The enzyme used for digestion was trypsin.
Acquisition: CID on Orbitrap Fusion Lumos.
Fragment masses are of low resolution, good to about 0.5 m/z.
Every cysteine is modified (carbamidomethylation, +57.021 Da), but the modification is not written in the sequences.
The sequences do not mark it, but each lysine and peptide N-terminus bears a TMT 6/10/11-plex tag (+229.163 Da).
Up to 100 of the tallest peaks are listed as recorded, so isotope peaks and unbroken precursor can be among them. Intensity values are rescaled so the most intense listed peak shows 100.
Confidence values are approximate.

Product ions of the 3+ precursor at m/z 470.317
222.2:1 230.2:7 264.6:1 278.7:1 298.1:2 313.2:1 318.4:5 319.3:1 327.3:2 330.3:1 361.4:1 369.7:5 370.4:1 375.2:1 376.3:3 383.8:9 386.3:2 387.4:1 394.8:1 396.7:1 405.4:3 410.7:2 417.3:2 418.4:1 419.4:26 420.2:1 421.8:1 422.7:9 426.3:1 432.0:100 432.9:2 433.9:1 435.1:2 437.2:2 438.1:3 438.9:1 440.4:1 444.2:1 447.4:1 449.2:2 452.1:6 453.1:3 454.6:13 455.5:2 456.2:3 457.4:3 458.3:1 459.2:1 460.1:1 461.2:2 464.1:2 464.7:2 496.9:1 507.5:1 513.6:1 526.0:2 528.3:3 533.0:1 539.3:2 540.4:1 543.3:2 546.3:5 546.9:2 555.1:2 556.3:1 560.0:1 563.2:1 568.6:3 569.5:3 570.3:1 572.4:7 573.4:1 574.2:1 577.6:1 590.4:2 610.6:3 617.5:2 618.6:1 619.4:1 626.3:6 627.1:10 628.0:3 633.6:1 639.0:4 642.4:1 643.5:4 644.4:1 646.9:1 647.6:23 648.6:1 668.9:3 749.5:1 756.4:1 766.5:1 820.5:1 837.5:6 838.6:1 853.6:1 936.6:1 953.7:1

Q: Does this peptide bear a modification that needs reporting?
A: No modification to report.

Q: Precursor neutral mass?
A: From (m/z − 1.00728) × 3 we get 1407.929 Da.

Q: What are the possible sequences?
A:
1. RGLPLAVKP | very strong

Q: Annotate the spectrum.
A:
572.4 → y3 +VKP
643.5 → y4 +A
386.3 → b1 +R
327.3 → b4^2 +GLP
383.8 → b5^2 +L
837.5 → b6 +A
419.4 → b6^2
647.6 → b8^2 +VK
432.0 → b8^3
539.3 → b3-NH3
528.3 → a3
387.4 → b1+i
540.4 → b3-NH3+i
573.4 → y3+i
644.4 → y4+i
838.6 → b6+i

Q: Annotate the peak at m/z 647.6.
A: Assignment for m/z 647.6: b8^2, i.e. the first 8 residues (RGLPLAVK), charge 2+.